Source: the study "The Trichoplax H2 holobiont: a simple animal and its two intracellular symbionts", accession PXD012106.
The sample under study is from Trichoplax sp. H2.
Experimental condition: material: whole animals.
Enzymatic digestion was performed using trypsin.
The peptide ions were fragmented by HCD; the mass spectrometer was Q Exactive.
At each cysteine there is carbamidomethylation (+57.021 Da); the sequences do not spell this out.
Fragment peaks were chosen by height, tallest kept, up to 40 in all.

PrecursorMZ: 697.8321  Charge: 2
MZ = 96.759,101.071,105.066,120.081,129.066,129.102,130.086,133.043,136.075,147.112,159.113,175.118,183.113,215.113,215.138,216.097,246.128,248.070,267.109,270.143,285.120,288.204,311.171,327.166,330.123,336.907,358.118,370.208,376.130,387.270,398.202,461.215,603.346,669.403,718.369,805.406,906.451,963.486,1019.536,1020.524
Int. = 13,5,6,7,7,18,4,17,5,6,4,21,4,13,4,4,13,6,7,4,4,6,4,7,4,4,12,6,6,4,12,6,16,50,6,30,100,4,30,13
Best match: AGSCITSDSEVLR [0.99]
Formula: C55H95N17O23S; Monoisotopic mass: 1393.6507 Da; Matched intensity: 56%; Cleavages seen: 10 of 12; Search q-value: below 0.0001; From protein: Selenoprotein O (TRIADDRAFT_21587, B3RPL3); Residues: 168-180; Precursor neutral mass: 1393.650 Da
Assignments: 175.118 -> y1, 288.204 -> y2, 387.270 -> y3, 603.346 -> y5, 718.369 -> y6, 805.406 -> y7, 906.451 -> y8, 1019.536 -> y9, 129.066 -> b2, 216.097 -> b3, 376.130 -> b4, 358.118 -> b4-18, 101.071 -> a2, 215.138 -> internal-IT, 248.070 -> internal-SC, 133.043 -> imm(C(cam))